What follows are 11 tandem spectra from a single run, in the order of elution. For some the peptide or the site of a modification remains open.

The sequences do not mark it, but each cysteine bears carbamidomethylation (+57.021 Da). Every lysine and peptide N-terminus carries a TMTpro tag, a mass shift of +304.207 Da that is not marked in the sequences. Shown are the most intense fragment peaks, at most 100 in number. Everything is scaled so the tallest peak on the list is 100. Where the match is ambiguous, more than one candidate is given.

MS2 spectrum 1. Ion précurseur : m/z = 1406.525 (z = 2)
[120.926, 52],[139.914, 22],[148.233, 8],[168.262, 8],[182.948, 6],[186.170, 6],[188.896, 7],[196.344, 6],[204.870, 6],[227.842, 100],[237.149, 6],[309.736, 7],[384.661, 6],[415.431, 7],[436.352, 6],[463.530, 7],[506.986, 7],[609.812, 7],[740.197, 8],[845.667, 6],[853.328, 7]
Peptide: none found

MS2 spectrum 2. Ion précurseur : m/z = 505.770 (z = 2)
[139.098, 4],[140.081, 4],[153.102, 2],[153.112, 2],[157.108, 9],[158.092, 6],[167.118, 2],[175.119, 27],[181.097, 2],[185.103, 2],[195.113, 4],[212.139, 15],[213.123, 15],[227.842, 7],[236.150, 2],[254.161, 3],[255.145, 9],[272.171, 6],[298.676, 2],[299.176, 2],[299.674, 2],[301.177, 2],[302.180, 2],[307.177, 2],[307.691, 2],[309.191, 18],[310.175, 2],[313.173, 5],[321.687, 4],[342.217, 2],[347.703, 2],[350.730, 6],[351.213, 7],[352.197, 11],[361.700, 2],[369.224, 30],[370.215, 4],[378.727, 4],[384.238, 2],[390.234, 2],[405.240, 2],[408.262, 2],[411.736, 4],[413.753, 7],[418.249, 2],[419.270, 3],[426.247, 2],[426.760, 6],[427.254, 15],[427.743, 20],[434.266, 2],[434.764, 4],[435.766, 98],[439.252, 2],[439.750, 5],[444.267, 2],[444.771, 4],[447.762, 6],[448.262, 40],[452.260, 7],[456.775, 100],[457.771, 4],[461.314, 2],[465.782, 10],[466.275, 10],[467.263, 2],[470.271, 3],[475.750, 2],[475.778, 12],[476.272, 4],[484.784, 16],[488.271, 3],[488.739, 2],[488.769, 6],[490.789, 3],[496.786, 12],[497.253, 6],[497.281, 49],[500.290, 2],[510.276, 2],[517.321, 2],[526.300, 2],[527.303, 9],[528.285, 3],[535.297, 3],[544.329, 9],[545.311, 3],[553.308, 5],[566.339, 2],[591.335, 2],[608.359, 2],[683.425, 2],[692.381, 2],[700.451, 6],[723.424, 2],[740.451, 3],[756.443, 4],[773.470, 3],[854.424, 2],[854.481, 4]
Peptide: unidentified

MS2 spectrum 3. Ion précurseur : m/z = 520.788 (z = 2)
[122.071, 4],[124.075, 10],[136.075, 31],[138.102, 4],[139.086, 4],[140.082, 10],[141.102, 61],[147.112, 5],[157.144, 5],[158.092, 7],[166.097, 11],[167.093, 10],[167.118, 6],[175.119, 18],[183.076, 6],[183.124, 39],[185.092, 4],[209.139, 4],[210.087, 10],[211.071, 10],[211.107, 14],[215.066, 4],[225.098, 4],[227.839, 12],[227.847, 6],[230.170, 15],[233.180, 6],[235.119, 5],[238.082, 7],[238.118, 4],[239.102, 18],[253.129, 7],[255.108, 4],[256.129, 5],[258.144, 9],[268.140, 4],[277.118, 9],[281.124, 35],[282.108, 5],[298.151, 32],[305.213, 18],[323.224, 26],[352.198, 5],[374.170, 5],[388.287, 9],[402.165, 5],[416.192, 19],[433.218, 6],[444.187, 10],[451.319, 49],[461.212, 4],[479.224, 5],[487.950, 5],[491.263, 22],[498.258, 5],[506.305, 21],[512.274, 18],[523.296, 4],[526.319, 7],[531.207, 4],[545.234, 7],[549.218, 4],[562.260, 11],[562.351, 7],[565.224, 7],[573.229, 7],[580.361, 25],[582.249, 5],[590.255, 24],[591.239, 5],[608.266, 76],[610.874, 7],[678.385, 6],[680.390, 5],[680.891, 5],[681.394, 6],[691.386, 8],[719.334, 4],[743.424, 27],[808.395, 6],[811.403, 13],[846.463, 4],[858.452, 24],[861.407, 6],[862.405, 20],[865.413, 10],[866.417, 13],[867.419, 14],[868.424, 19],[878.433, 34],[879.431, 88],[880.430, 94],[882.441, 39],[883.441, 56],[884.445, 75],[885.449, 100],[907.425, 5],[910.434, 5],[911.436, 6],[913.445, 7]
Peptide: unassigned

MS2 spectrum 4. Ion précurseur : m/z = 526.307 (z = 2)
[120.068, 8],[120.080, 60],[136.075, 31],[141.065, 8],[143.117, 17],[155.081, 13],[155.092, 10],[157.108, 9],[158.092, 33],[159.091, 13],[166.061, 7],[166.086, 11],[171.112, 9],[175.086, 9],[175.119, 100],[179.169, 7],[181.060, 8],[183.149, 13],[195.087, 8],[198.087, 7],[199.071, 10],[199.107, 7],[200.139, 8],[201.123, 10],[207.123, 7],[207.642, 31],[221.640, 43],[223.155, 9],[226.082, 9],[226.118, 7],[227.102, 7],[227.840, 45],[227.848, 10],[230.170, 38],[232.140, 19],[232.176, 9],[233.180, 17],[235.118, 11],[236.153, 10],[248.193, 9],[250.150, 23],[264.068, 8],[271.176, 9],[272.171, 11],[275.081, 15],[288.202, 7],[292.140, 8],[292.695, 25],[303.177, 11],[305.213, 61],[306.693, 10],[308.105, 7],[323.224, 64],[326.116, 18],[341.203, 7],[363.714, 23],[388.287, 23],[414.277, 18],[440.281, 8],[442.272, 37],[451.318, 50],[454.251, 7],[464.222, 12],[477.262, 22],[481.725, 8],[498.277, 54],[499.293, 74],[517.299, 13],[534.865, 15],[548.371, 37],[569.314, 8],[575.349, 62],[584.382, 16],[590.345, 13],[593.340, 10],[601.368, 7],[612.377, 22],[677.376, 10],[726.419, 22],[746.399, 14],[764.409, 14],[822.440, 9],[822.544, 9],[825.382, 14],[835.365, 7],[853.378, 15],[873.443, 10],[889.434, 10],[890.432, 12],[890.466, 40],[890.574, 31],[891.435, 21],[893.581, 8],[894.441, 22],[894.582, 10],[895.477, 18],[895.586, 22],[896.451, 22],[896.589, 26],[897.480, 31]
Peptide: GDLSSIR (60%)
Peak assignments: y(1)+ 175.12 | y(2)+ 288.20 | y(5)+ 575.35 | b(2)+ 477.26 | b(3)+ 590.35 | b(4)+ 677.38 | b(5)+ 764.41 | y(1)-H2O+ 157.11 | y(1)-NH3+ 158.09 | y(2)-NH3+ 271.18 | b(5)-H2O+ 746.40 | parent-H2O++ 517.30 | cleaved tag 305.21

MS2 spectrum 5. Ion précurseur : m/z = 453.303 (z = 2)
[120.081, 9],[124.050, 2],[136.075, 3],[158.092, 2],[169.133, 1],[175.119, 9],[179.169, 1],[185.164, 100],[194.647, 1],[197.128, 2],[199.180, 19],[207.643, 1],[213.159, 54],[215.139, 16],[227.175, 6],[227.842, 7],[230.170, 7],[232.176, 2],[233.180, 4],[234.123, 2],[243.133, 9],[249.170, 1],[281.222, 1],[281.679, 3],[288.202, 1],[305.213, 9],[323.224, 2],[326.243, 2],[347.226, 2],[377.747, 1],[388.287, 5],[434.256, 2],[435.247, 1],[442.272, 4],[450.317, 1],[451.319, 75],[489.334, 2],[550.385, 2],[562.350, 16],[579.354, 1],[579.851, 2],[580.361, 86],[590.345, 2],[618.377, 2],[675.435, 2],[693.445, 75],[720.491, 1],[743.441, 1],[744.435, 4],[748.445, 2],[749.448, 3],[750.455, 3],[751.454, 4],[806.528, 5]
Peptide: no reliable match

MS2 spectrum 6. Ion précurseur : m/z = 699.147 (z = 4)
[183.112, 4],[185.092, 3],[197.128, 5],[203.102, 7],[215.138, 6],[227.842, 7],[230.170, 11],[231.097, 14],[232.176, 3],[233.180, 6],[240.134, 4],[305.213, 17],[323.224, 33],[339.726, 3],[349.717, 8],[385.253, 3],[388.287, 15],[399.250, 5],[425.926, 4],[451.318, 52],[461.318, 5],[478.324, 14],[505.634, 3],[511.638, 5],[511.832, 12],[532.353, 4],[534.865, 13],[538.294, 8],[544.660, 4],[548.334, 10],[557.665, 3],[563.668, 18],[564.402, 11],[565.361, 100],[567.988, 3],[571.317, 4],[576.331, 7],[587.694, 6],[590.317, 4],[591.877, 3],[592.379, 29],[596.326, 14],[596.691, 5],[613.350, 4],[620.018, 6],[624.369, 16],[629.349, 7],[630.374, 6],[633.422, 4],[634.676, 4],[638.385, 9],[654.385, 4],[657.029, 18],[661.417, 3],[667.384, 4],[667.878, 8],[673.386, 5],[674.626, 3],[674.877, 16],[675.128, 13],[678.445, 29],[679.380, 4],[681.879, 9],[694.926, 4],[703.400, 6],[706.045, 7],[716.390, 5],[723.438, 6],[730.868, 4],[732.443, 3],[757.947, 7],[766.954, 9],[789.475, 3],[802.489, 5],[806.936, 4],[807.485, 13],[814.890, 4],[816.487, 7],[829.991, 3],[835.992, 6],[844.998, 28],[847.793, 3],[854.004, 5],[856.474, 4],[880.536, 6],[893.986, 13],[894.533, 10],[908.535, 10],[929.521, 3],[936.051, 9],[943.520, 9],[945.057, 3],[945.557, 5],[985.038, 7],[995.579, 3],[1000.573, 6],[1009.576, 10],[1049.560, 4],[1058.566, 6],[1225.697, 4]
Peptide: RKEPSS(ph)LGSVGVTEINK (60%); or RKEPS(ph)SLGSVGVTEINK (40%)
The peaks do not settle the modification site.
Peak assignments (first sequence): y(1)+ 451.32 | y(2)+ 565.36 | y(3)+ 678.45 | y(3)++ 339.73 | y(4)+ 807.49 | y(5)+ 908.54 | b(1)+ 461.32 | b(3)++ 511.83 | b(11)++ 893.99 | b(11)+++ 596.33 | b(12)++ 943.52 | b(12)+++ 629.35 | b(14)++ 1058.57 | b(14)+++ 706.05 | y(2)-NH3+ 548.33 | y(3)-NH3+ 661.42 | y(4)-H2O+ 789.48 | b(6)-H3PO4++ 638.39 | b(7)-H3PO4++ 694.93 | b(8)-H3PO4++ 723.44 | b(9)-H3PO4++ 766.95 | b(9)-H2O++ 806.94 | b(10)-H3PO4++ 816.49 | b(10)-H2O++ 856.47 | b(11)-H3PO4++ 845.00 | b(12)-H3PO4++ 894.53 | b(13)-H3PO4++ 945.06 | b(13)-H2O++ 985.04 | b(14)-H3PO4++ 1009.58 | b(14)-H2O++ 1049.56 | internal PS 185.09 | internal TE-CO 203.10 | internal TE 231.10 | cleaved tag 305.21 | b(13)-H3PO4++ 13C 945.56

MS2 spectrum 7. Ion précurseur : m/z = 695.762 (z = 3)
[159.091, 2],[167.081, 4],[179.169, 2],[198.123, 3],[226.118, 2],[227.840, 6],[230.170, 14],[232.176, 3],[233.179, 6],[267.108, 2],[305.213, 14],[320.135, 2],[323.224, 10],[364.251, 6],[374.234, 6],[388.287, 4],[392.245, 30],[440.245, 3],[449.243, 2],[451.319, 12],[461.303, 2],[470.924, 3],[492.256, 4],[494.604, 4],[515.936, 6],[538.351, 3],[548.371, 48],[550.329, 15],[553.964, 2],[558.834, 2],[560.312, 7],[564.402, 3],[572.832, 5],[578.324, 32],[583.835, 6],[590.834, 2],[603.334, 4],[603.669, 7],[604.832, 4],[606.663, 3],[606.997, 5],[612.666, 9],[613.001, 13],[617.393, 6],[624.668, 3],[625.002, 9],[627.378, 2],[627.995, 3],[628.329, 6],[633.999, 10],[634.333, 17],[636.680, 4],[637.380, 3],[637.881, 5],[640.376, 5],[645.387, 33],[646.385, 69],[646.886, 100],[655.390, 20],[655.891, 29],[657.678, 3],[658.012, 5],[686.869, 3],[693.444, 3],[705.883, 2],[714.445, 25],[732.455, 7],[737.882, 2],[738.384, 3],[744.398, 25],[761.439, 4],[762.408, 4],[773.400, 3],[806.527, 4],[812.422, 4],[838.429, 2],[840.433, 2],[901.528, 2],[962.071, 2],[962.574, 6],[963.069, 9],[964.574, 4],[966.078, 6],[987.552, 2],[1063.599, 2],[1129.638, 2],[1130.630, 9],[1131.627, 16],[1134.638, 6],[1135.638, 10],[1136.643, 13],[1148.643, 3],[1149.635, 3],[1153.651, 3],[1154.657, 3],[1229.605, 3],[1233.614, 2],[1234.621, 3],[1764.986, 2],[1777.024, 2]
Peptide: EKGNEILELK (65%)
Peak assignments: y(1)+ 451.32 | y(2)+ 564.40 | y(3)+ 693.44 | y(4)+ 806.53 | b(5)++ 583.84 | b(6)++ 640.38 | b(8)++ 761.44 | b(5)-H2O+ 1148.64 | b(5)-NH3+ 1149.64 | cleaved tag 305.21

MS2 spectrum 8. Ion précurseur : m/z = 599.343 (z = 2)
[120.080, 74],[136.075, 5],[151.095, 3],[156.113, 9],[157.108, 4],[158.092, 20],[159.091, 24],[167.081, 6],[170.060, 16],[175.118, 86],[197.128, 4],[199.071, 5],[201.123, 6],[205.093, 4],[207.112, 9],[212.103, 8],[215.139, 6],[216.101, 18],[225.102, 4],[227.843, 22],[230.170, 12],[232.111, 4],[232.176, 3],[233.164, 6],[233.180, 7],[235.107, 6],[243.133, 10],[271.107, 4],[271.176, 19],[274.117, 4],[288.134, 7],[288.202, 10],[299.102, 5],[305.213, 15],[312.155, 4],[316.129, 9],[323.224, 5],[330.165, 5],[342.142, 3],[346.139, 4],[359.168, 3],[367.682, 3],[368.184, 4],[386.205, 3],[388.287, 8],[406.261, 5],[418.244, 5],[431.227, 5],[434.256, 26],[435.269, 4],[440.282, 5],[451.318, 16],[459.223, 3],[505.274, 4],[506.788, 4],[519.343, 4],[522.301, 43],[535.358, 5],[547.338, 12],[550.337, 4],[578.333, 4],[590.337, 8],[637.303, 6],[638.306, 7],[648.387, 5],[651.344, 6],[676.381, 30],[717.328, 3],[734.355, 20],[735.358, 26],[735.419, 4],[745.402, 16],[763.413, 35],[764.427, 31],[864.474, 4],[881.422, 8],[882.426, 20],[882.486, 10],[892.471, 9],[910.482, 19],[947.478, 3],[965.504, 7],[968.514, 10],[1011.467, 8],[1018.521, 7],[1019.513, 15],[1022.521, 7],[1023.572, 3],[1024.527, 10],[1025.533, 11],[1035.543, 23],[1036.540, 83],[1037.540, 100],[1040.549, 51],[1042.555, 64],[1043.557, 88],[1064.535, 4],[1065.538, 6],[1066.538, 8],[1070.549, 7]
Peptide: ELESFLR (90%)
Peak assignments: y(1)+ 175.12 | y(2)+ 288.20 | y(3)+ 435.27 | y(4)+ 522.30 | y(5)+ 651.34 | y(6)+ 764.43 | b(1)+ 434.26 | b(2)+ 547.34 | b(3)+ 676.38 | b(4)+ 763.41 | b(5)+ 910.48 | b(6)+ 1023.57 | y(1)-H2O+ 157.11 | y(1)-NH3+ 158.09 | y(2)-NH3+ 271.18 | y(3)-NH3+ 418.24 | y(4)-NH3+ 505.27 | b(4)-H2O+ 745.40 | b(5)-H2O+ 892.47 | a(1)+ 406.26 | a(2)+ 519.34 | a(3)+ 648.39 | a(4)+ 735.42 | a(5)+ 882.49 | parent-H2O++ 590.34 | internal LES-H2O 312.16 | internal LES 330.17 | immonium F 120.08 | cleaved tag 305.21

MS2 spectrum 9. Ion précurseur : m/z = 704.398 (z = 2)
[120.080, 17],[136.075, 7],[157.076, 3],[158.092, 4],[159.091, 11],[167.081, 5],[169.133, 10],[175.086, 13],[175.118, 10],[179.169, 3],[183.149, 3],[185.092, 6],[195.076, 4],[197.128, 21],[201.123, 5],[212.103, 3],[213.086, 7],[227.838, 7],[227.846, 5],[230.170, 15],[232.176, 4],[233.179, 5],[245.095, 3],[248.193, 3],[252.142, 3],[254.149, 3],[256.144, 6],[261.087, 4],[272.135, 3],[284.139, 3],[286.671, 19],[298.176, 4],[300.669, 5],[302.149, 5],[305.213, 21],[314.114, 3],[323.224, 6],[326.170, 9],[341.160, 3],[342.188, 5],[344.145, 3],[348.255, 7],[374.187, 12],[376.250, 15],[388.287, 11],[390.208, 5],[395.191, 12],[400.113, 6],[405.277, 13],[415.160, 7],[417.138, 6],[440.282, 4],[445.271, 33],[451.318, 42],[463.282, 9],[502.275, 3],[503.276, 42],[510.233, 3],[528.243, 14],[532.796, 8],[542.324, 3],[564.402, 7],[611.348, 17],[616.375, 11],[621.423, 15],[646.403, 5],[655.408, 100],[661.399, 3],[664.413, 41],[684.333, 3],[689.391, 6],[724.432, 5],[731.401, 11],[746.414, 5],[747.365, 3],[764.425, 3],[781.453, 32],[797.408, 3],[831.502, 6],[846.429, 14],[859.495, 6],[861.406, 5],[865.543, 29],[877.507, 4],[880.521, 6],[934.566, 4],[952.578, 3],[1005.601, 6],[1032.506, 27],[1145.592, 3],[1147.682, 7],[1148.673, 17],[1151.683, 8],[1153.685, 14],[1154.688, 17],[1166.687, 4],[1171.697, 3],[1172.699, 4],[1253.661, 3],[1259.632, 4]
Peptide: AS(ph)PFGIK (95%)
Peak assignments: y(1)+ 451.32 | y(2)+ 564.40 | y(3)+ 621.42 | y(5)+ 865.54 | b(1)+ 376.25 | y(6)-H3PO4+ 934.57 | b(2)-H3PO4+ 445.27 | b(3)-H3PO4+ 542.32 | b(4)-H3PO4+ 689.39 | b(5)-H3PO4+ 746.41 | b(6)-H3PO4+ 859.50 | a(1)+ 348.26 | parent-H3PO4++ 655.41 | internal PFG 302.15 | immonium F 120.08 | cleaved tag 305.21

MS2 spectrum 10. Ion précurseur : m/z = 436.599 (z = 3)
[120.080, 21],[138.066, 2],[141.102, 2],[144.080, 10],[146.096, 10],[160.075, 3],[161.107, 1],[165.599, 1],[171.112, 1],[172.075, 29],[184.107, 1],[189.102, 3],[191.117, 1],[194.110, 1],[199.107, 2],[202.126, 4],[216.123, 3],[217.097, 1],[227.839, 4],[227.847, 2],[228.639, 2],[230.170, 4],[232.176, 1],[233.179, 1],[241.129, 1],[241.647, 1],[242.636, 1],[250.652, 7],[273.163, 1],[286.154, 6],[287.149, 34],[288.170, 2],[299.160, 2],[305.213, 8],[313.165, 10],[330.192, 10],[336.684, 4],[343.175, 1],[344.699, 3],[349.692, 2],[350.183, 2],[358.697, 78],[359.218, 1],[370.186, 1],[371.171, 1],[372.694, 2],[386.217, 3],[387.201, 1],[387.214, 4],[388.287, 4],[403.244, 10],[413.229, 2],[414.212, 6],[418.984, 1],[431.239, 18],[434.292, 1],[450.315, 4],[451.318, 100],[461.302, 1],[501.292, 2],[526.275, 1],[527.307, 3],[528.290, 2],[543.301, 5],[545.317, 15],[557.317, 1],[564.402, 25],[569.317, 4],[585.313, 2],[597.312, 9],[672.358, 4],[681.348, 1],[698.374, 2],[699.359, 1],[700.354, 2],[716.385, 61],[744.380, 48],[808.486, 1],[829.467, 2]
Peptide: none found

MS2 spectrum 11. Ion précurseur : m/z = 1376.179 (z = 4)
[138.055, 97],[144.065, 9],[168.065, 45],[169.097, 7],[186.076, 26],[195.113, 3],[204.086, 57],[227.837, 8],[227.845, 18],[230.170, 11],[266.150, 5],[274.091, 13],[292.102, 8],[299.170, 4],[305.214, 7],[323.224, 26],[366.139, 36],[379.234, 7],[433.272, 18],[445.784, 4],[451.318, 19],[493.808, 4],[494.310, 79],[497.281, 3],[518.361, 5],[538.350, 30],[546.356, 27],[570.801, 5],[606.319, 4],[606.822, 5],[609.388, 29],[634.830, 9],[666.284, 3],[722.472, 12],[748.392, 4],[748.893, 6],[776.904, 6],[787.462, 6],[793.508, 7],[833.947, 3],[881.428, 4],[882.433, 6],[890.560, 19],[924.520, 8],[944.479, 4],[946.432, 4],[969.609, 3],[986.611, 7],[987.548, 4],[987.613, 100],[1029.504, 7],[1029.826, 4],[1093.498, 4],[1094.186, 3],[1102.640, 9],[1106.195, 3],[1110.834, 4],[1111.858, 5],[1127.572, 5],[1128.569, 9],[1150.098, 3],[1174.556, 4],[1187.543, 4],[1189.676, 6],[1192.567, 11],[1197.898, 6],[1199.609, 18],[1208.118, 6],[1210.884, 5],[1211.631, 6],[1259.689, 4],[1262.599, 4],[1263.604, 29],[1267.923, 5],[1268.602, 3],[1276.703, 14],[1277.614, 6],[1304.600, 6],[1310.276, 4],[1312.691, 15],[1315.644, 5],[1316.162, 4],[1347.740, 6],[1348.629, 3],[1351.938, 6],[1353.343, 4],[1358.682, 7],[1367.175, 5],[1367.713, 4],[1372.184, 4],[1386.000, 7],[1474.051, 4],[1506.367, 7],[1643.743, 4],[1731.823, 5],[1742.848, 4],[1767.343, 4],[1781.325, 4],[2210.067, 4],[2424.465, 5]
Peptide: unidentified

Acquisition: The biological material was derived from Homo sapiens. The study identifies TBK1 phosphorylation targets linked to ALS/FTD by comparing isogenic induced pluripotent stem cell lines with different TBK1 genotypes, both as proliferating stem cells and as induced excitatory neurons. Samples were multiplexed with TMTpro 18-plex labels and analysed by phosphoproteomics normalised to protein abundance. Conditions of this sample: method: TMTpro 18-plex, Orbitrap HCD MS2. Cleavage enzyme: trypsin. Fragmentation method: HCD.